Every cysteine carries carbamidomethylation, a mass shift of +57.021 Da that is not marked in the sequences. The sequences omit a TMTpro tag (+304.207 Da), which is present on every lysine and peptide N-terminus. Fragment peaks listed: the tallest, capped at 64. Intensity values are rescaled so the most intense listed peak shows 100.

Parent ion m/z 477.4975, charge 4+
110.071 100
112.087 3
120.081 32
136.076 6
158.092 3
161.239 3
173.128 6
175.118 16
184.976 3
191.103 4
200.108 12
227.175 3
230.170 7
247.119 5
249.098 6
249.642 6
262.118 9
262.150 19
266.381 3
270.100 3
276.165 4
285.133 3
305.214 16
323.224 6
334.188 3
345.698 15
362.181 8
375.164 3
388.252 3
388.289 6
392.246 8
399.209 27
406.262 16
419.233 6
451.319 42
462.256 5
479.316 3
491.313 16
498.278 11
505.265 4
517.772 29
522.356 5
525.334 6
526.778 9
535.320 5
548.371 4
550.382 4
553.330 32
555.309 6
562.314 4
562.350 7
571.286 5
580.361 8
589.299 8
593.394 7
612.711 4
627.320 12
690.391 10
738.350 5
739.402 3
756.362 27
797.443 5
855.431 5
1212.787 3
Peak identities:
175.118	y1 +R
262.150	y2 +S
399.209	y3 +H
200.108	y3^2+
498.278	y4 +V
249.642	y4^2+
627.320	y5 +E
756.362	y6 +E
855.431	y7 +V
406.262	b1 +T
553.330	b2 +F
690.391	b3 +H
345.698	b3^2+
419.233	b4^2+ +F
526.778	b6^2+ +NT
158.092	y1-NH3
191.103	y3-H2O^2+
738.350	y6-H2O
535.320	b2-H2O
517.772	b6-H2O^2+
525.334	a2
262.118	internal FN
285.133	internal FH
110.071	immonium H
112.087	immonium R-NH3
120.081	immonium F
305.214	tag ion
Putative peptide: TFHFNTVEEVHSR, very high
PTMs: only the fixed ones; Chemical formula: C79[13C]7H128N22[15N]2O25; Calculated monoisotopic mass: 1905.9658 Da; Precursor mass error: -2.6 ppm; Matched intensity: 66%; Backbone bonds with an ion: 11 of 12; Source protein: Leukocyte elastase inhibitor (SERPINB1, P30740); Residues: 57-69; Precursor neutral mass: 1905.961 Da

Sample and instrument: The origin of the sample is Homo sapiens. The proteins were cleaved with trypsin. The fragmentation method was HCD, and the measurements were made on Orbitrap Exploris 480.